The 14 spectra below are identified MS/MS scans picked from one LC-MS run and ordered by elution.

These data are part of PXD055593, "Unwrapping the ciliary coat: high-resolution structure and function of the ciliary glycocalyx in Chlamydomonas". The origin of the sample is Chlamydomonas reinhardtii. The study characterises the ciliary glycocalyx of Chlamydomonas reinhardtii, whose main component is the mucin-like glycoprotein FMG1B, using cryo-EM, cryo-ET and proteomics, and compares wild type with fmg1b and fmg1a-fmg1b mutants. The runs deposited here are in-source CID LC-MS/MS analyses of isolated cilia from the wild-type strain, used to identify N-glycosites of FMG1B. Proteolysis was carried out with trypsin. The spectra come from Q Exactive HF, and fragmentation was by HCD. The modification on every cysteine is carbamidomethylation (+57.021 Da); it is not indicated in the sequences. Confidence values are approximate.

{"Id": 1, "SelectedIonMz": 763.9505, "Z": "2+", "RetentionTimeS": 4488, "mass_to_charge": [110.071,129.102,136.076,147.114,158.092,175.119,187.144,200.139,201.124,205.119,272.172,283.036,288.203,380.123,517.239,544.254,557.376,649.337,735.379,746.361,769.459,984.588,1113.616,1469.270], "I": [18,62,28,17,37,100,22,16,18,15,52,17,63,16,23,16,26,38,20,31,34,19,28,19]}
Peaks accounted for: 158.092: y1-NH3, 175.119: y1, 200.139: b2, 557.376: y5, 769.459: y7, 984.588: y9, 1113.616: y10
What it could be:
  KATIESKPDILGVR (90%)

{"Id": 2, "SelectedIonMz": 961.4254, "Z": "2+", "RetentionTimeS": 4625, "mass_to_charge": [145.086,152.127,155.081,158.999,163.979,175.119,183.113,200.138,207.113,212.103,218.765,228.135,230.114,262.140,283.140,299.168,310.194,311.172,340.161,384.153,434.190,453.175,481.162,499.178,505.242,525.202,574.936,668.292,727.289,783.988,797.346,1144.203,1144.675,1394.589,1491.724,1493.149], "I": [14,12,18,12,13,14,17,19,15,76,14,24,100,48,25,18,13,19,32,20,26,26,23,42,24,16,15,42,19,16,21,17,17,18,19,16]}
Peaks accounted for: 155.081: int. PG, 212.103: b3-H2O, 228.135: int. QV, 230.114: b3, 262.140: y2, 283.140: int. APGG, 340.161: b4-H2O, 384.153: int. PGGGD, 434.190: y4, 499.178: int. PGGGDD, 668.292: y6, 797.346: y7, 1394.589: y14
What it could be:
  GATQVAPGGGDDVESFGDDK (90%)

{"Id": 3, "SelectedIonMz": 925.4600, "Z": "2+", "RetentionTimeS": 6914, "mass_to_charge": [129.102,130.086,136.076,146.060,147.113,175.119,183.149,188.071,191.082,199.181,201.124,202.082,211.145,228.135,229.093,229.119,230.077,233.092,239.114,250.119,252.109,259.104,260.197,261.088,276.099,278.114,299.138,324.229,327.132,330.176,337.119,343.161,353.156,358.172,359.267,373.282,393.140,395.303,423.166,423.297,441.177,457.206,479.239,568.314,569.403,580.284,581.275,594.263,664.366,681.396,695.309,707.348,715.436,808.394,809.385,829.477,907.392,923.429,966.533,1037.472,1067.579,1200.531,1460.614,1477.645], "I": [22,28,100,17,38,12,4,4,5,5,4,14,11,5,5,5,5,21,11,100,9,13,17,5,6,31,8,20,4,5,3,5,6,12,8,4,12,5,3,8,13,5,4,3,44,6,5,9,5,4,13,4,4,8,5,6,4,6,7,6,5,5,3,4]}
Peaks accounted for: 129.102: y1-H2O, 130.086: y1-NH3, 136.076: Y immonium, 147.113: y1, 201.124: int. DI-CO, 202.082: int. ND-CO, 228.135: int. NL, 229.093: int. NN, 229.119: int. DI, 230.077: int. ND, 239.114: int. TH, 250.119: a2, 252.109: int. HN, 260.197: y2, 261.088: b2-NH3, 278.114: b2, 299.138: int. YY-CO, 327.132: int. YY, 343.161: int. NDI, 353.156: int. THN, 373.282: y3, 393.140: int. YND, 423.166: b3-H2O, 441.177: b3, 457.206: int. NNLD, 479.239: int. HNNL, 715.436: y6, 829.477: y7, 966.533: y8, 1067.579: y9, 1460.614: b12-NH3, 1477.645: b12
What it could be:
  NYYNDITHNNLDLIK (99%)

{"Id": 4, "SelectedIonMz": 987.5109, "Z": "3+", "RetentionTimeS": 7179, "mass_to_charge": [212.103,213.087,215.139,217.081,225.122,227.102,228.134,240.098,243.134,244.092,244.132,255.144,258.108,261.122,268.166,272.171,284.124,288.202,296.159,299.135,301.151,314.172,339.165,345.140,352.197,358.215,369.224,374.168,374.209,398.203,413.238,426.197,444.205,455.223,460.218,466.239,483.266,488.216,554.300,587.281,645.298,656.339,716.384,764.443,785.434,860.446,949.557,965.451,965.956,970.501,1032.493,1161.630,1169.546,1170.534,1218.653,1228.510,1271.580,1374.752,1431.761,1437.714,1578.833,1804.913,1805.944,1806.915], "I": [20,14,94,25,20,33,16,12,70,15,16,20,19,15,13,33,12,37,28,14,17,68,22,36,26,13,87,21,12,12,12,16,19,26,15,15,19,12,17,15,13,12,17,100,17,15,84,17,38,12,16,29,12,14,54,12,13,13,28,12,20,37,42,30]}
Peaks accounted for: 212.103: int. NP, 213.087: int. PD, 215.139: a2, 217.081: int. SE, 225.122: b2-H2O, 227.102: int. PE, 228.134: int. QV, 240.098: int. EQ-H2O, 243.134: b2, 255.144: y2-NH3, 258.108: int. EQ, 272.171: y2, 296.159: b3-H2O, 301.151: int. AQT, 314.172: b3, 345.140: int. SEQ, 352.197: y3-NH3, 369.224: y3, 374.168: int. PEF, 374.209: y7-NH3^2, 398.203: int. AQTP, 413.238: b4, 444.205: int. VSEQ, 466.239: y4-NH3, 483.266: y4, 488.216: int. PEFGG, 554.300: y5, 587.281: int. PEFGGV, 716.384: y15^2, 764.443: y7, 949.557: y9, 1161.630: y11, 1218.653: y12, 1374.752: y14, 1431.761: y15, 1578.833: y16, 1804.913: y18
What it could be:
  ELAVSEQVAQTPEFGGVGPDGKPLANPPR (99%)

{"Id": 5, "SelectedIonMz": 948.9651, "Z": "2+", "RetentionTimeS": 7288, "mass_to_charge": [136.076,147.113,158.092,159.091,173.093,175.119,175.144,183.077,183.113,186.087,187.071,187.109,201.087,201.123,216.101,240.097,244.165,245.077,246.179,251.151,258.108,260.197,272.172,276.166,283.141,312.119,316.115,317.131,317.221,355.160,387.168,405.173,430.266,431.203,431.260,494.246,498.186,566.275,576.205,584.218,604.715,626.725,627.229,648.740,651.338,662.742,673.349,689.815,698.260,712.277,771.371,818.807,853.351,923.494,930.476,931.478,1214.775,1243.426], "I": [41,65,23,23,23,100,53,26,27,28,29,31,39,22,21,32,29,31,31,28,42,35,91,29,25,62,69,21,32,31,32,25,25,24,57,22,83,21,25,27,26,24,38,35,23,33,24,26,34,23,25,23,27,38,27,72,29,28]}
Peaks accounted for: 147.113: y1, 183.077: b2, 260.197: y2, 312.119: b3, 430.266: y4-CH4SO, 494.246: y8^2, 498.186: b5, 627.229: b6, 673.349: y6-CH4SO, 698.260: b7, 923.494: y8-CH4SO
What it could be:
  [Gln->pyro-Glu]-QAEADEALVHIQDSM[Oxidation]LK (98%)

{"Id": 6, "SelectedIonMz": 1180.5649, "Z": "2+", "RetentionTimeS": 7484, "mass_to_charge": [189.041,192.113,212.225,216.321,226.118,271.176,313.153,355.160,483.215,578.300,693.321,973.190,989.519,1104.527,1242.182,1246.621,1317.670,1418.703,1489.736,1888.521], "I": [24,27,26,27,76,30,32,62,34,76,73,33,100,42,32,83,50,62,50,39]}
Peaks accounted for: 313.153: int. SPQ, 355.160: int. PQE, 989.519: y11, 1246.621: y14, 1317.670: y15, 1418.703: y16, 1489.736: y17
What it could be:
  SVSPQEQDATAAADGVAAMTGAVGR (90%)

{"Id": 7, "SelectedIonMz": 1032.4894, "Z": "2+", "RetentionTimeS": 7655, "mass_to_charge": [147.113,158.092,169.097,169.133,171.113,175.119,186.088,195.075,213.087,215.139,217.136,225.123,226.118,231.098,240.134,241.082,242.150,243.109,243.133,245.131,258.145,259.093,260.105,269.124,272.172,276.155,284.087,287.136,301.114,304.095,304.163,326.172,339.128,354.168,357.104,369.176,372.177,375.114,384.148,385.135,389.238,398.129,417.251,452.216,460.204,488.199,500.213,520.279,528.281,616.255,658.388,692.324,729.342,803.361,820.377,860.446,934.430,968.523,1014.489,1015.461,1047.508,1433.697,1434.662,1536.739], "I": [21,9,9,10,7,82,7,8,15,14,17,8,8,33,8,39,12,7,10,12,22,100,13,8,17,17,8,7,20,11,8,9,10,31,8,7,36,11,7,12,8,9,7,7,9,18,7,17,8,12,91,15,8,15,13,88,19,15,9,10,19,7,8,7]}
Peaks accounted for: 147.113: y1, 231.098: a2, 241.082: b2-H2O, 258.145: y2-H2O, 259.093: b2, 276.155: y2, 301.114: int. QGD, 304.095: int. GDM, 354.168: b3-H2O, 372.177: b3, 389.238: y3, 520.279: y4, 692.324: y6, 803.361: y7-NH3, 820.377: y7, 934.430: y8, 1047.508: y9, 1433.697: y13
What it could be:
  EELMQGDTILNQGDMLEK (99%)

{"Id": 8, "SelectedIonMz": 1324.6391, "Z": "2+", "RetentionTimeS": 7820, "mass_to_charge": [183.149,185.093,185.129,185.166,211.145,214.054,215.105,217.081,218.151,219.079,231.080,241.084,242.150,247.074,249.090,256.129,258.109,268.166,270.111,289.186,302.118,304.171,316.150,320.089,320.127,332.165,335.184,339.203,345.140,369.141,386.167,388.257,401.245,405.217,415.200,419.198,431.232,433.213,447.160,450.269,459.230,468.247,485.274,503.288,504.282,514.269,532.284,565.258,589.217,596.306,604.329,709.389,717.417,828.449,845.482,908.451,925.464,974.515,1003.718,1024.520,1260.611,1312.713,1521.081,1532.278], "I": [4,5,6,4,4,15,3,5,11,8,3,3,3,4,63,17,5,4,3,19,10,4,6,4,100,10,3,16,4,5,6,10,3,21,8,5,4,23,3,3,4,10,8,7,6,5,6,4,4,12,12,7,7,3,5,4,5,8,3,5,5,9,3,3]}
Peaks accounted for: 183.149: int. PL-CO, 185.093: b2-CH4SO, 185.129: int. AL, 211.145: int. PL, 215.105: int. DV, 217.081: int. SE, 218.151: y2, 219.079: int. M[Oxidation]A, 231.080: b2-H2O, 242.150: int. LQ, 249.090: b2, 256.129: b3-CH4SO, 258.109: int. QE, 289.186: y3, 302.118: b3-H2O, 316.150: int. VSE, 320.127: b3, 332.165: int. M[Oxidation]AL, 339.203: int. PLQ, 345.140: int. SEAG, 386.167: int. QEQ, 388.257: y4, 405.217: a4, 415.200: b4-H2O, 431.232: int. M[Oxidation]ALV, 433.213: b4, 468.247: int. PLQE, 485.274: y5-H2O, 503.288: y5, 514.269: b5-H2O, 532.284: b5, 596.306: int. PLQEQ, 604.329: y6, 709.389: int. PLQEQL, 717.417: y7, 828.449: y8-NH3, 845.482: y8, 974.515: y9, 1312.713: y12
What it could be:
  TM[Oxidation]ALVSEAGDDETPLQEQLTDVAAK (99%)

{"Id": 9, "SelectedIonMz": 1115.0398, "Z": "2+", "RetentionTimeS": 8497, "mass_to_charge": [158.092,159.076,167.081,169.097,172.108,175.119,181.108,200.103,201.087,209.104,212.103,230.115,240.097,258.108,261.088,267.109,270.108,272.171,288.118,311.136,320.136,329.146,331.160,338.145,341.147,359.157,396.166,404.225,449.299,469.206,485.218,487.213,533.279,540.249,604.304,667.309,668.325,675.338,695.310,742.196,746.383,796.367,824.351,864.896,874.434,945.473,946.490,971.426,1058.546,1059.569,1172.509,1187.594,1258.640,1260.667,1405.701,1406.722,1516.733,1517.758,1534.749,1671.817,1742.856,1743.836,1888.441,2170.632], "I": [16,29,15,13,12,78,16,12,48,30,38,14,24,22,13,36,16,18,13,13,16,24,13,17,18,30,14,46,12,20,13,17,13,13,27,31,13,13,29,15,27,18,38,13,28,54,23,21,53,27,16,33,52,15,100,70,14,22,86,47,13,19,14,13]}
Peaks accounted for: 158.092: y1-NH3, 159.076: b2, 172.108: int. QA-CO, 175.119: y1, 181.108: int. AH-CO, 200.103: int. QA, 201.087: int. AE, 209.104: int. AH, 212.103: b3-H2O, 230.115: b3, 240.097: int. EQ-H2O, 258.108: int. EQ, 267.109: int. HE, 270.108: int. SAE-H2O, 288.118: int. SAE, 311.136: int. AEQ-H2O, 320.136: int. AHE-H2O, 329.146: int. AEQ, 331.160: a4, 338.145: int. AHE, 341.147: b4-H2O, 359.157: b4, 404.225: y4, 469.206: b5-H2O, 485.218: int. AHEF, 487.213: b5, 540.249: b6-H2O, 604.304: y6, 675.338: y7, 695.310: b7, 746.383: y8, 824.351: b8, 874.434: y9, 945.473: y10, 971.426: b9, 1058.546: y11, 1187.594: y12, 1258.640: y13, 1405.701: y14, 1516.733: y15-H2O, 1534.749: y15, 1671.817: y16, 1742.856: y17
What it could be:
  ASAEQAHEFAELAQAAAESAAR (99%)

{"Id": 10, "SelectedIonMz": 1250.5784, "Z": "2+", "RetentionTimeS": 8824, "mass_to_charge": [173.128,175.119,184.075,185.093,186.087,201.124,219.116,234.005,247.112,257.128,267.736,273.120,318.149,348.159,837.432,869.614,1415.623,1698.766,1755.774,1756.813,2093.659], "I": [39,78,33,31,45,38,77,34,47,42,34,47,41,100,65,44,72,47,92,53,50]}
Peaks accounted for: 173.128: a2, 175.119: y1, 186.087: int. AN, 201.124: b2, 219.116: int. VM[Oxidation]-CO, 247.112: int. VM[Oxidation], 318.149: int. M[Oxidation]VA, 348.159: b3, 1415.623: y11, 1698.766: y14, 1755.774: y15
What it could be:
  TVM[Oxidation]VANIGPADWNYDETMSTLR (90%)

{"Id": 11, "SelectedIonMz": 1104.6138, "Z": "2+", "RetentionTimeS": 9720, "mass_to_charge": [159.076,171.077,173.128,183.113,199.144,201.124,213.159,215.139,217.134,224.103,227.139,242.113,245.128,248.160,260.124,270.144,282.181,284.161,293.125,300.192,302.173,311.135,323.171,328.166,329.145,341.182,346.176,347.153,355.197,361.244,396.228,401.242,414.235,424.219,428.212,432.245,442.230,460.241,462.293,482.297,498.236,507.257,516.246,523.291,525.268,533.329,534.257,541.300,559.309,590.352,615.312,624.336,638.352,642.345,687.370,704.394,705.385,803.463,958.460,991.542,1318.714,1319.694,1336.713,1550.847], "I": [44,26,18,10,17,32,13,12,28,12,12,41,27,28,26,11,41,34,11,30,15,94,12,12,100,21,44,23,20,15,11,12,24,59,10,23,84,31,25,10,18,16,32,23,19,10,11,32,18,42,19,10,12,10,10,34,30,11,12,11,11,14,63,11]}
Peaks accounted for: 159.076: b2, 173.128: int. SI-CO, 183.113: int. SI-H2O, 199.144: int. VV, 201.124: int. SI, 213.159: int. IV, 215.139: int. TL, 217.134: int. PF-CO, 242.113: b3-H2O, 245.128: int. PF, 248.160: y2, 260.124: b3, 282.181: int. SIV-H2O, 284.161: int. TSI-H2O, 300.192: int. SIV, 302.173: int. TSI, 328.166: int. PFT-H2O, 329.145: b4-H2O, 346.176: int. PFT, 347.153: b4, 361.244: y3, 401.242: int. TSIV, 432.245: a5, 442.230: b5-H2O, 460.241: b5, 462.293: y4, 533.329: y5, 534.257: int. PFTST, 541.300: b6-H2O, 559.309: b6, 590.352: y6, 687.370: y7-NH3, 704.394: y7, 803.463: y8, 991.542: y10, 1319.694: y13-NH3, 1336.713: y13, 1550.847: y15
What it could be:
  SATSIVVTLPFTSTVNGATLTK (99%)

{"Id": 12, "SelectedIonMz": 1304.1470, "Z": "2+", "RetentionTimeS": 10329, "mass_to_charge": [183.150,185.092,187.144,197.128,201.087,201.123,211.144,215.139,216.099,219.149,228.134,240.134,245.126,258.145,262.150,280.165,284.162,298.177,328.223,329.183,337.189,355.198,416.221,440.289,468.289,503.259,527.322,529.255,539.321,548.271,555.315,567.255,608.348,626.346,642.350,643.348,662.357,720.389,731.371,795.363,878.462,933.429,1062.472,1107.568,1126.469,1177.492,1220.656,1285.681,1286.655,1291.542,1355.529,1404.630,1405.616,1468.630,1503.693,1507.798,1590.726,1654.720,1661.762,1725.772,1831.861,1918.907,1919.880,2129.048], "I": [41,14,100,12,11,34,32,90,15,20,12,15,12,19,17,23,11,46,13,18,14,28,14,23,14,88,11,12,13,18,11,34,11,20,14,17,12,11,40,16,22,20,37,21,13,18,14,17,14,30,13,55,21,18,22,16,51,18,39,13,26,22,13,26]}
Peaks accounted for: 187.144: a2, 197.128: b2-H2O, 215.139: b2, 240.134: int. LSG-H2O, 245.126: y2-NH3, 258.145: int. LSG, 262.150: y2, 280.165: int. ISP-H2O, 298.177: int. ISP, 328.223: b3, 329.183: int. SGLA, 355.198: int. PLSG, 503.259: y5-CH4SO, 539.321: int. PLSGLA, 567.255: y5, 731.371: y7-CH4SO, 795.363: y7, 933.429: y9-CH4SO, 1062.472: y10-CH4SO, 1126.469: y10, 1177.492: y11-CH4SO, 1291.542: y12-CH4SO, 1355.529: y12, 1404.630: y13-CH4SO, 1468.630: y13, 1503.693: y14-CH4SO, 1590.726: y15-CH4SO, 1654.720: y15, 1661.762: y16-CH4SO, 1725.772: y16, 1831.861: y18-CH4SO, 1918.907: y19-CH4SO, 2129.048: y21-CH4SO
What it could be:
  TIISPLSGLASVLNDESDLDSAM[Oxidation]SR (90%)

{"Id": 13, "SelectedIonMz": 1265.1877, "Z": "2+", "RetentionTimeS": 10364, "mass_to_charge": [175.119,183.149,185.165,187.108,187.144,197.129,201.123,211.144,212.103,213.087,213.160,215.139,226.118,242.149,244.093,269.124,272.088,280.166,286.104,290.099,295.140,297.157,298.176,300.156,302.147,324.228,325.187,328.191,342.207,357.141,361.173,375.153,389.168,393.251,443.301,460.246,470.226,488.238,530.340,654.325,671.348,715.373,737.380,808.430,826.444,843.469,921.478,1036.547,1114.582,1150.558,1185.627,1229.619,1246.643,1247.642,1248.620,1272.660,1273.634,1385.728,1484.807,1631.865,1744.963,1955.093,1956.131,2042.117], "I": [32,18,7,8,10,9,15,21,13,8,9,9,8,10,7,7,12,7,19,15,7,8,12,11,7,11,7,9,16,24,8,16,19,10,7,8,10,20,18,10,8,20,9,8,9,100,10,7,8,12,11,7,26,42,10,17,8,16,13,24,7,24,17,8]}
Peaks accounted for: 280.166: int. LSP-H2O, 286.104: b3-H2O, 298.176: int. LSP, 324.228: int. PLI, 357.141: b4-H2O, 375.153: b4, 470.226: b5-H2O, 488.238: b5, 530.340: y4, 826.444: y7-NH3, 843.469: y7, 1114.582: y10, 1185.627: y11, 1272.660: y12, 1385.728: y13, 1484.807: y14, 1631.865: y15, 1744.963: y16, 1955.093: y18, 2042.117: y19
What it could be:
  DSTALSPLIFVLSAGVDPTDNLRK (99%)

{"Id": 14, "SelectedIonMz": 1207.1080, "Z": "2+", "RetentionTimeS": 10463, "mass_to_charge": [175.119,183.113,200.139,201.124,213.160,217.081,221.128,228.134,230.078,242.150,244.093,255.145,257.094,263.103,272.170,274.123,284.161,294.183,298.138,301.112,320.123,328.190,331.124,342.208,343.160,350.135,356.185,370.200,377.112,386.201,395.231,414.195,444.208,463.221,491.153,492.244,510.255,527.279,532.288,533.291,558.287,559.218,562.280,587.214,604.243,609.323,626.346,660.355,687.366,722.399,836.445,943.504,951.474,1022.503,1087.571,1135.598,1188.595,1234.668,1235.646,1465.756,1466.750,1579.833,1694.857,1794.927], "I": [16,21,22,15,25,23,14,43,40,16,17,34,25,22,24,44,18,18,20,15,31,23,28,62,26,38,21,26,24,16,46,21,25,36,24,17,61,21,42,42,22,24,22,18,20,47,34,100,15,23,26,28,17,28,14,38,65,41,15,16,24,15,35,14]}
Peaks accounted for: 274.123: b2, 294.183: y2, 301.112: int. ADN, 331.124: int. TDN, 343.160: int. DNI, 350.135: int. SDF, 377.112: int. CTD, 395.231: y3, 414.195: int. LADN, 444.208: int. TDNI, 463.221: int. ISDF, 491.153: int. CTDN, 492.244: y4-H2O, 510.255: y4, 587.214: b5-NH3, 604.243: b5, 609.323: y5, 722.399: y6, 836.445: y7, 951.474: y8, 1022.503: y9, 1135.598: y10, 1234.668: y11
What it could be:
  LCTDNISDFIVLADNLVDTFK (99%)